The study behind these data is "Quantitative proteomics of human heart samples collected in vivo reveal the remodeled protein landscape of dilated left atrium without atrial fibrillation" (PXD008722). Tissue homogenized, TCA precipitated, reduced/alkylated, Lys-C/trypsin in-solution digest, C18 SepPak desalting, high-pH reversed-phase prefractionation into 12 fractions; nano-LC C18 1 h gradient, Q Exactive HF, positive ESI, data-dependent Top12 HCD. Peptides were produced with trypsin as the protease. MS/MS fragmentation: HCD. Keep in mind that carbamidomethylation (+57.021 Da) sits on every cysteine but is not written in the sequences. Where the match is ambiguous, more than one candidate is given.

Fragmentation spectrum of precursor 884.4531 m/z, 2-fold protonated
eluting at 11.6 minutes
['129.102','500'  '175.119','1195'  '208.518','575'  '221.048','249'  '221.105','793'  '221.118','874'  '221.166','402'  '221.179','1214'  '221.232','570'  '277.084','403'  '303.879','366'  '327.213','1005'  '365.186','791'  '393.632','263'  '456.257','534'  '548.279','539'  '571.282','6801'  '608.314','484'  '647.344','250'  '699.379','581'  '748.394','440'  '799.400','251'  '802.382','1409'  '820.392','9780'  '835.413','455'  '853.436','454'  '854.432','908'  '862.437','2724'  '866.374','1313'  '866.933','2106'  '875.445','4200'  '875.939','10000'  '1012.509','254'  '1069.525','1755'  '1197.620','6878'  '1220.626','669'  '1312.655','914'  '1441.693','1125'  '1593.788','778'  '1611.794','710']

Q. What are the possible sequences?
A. AVREDKGTYTVTASNR
Reliability: 0.99
Other candidates: none in contention

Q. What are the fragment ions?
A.
y1 +R 175.119
y5 548.279
y6 +V 647.344
y7 +T 748.394
y9 +TY 1012.509
y10 +G 1069.525
y11 +K 1197.620
y12 +D 1312.655
y13 +E 1441.693
y14 2+ +R 799.400
b3 +AVR 327.213
b4 +E 456.257
b5 +D 571.282
b6 +K 699.379
b11 1220.626
b15 1593.788
prec-H2O 2+ 875.445
prec-NH3 2+ 875.939